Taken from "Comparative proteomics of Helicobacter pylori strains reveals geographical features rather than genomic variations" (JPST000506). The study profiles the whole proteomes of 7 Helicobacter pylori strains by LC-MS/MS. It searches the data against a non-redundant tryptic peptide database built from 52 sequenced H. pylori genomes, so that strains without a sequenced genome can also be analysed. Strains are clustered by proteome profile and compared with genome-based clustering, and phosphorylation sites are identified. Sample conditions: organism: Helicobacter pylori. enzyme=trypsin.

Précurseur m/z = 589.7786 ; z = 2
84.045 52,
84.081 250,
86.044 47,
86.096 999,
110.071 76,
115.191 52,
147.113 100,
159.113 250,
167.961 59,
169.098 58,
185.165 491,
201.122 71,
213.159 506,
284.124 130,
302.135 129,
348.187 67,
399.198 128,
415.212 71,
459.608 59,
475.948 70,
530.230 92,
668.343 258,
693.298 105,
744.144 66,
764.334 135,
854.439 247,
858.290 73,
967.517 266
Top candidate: VSDLAYMHDK - almost certain
PTMs: none
Molecular formula: C51H79N13O17S
Calculated mass: 1177.5438 Da
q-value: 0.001
Precursor neutral mass: 1177.543 Da
Explained peaks: imm(L/I) 86.096, imm(K-NH3) 84.081, a2 159.113, y6 764.334, b3-H2O 284.124, b3 302.135, y3 399.198, y5 693.298, y1 147.113, y4 530.230, imm(H) 110.071, b4 415.212, int LAY 348.187, b2-H2O 169.098